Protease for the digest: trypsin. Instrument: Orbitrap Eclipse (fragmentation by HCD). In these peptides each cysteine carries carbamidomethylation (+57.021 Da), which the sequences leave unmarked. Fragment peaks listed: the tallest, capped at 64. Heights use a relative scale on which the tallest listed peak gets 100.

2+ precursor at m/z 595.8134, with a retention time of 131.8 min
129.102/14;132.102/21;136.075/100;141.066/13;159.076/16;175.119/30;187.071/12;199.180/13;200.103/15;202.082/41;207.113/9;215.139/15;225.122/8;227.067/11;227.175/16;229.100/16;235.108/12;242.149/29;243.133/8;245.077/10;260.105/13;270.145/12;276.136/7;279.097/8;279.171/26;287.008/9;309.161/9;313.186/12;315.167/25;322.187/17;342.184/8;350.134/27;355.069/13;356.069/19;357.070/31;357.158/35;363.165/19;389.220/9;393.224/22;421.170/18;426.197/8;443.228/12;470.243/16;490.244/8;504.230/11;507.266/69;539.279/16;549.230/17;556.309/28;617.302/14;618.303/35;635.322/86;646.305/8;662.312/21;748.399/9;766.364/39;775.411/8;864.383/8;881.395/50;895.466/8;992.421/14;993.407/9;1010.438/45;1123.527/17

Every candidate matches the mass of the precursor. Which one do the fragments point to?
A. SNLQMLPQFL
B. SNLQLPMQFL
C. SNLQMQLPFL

B fits best. Ion types: b and y; matched: 6 for A, 8 for B and 6 for C.

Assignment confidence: 0.99
Peak assignments: 132.102 (y1), 279.171 (y2), 635.322 (y5), 748.399 (y6), 202.082 (b2), 315.167 (b3), 443.228 (b4), 556.309 (b5), 389.220 (y3-H2O), 426.197 (b4-NH3), 539.279 (b5-NH3), 342.184 (internal LPM), 357.158 (internal PMQ), 470.243 (internal QLPM), 504.230 (internal PMQF)